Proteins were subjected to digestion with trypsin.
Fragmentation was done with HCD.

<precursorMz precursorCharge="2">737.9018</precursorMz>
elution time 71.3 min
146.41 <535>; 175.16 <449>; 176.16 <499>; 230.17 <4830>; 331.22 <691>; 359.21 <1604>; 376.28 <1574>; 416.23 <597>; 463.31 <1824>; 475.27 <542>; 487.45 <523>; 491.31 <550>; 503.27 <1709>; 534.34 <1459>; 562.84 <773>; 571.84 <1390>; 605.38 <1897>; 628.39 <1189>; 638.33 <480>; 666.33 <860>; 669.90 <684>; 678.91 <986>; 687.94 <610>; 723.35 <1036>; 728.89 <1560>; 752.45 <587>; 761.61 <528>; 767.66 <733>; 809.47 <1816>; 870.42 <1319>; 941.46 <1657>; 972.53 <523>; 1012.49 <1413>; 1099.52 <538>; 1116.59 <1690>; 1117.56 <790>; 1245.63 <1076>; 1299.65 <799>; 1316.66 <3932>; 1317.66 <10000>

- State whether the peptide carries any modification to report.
  Yes, this peptide has a TMT 6/10/11-plex tag on the N-terminus and a TMT 6/10/11-plex tag on K10.

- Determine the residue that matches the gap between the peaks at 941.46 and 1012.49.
  The gap comes to 71.03. The residue that fits is alanine (A), residue mass 71.04.

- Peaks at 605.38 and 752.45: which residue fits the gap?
  Here the gap is 147.07, a match for phenylalanine (F) with its residue mass of 147.07.

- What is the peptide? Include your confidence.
  (tmt)-EGSYGFAASK(tmt) [99%]

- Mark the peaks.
  intact tag (230.17), a1 (331.22), b1 (359.21), y1 (376.28), b2 (416.23), y2 (463.31), a3 (475.27), b3 (503.27), y3 (534.34), y4 (605.38), a4 (638.33), b4 (666.33), b5 (723.35), precursor-H2O++ (728.89), y5 (752.45), y6 (809.47), b6 (870.42), b7 (941.46), y7 (972.53), b8 (1012.49), b9 (1099.52), y9 (1116.59)

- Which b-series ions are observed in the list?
  b1, b2, b3, b4, b5, b6, b7, b8 and b9.

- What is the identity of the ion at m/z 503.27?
  What appears at m/z 503.27 is b3, namely the first 3 residues (EGS), charge 1+.

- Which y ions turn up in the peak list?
  y1, y2, y3, y4, y5, y6, y7 and y9.

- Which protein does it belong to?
  Glutamine ABC transporter substrate-binding protein (BWR10_14035, A0AAX0K009), residues 210 to 219 (not unique: other genes encoding it, 3).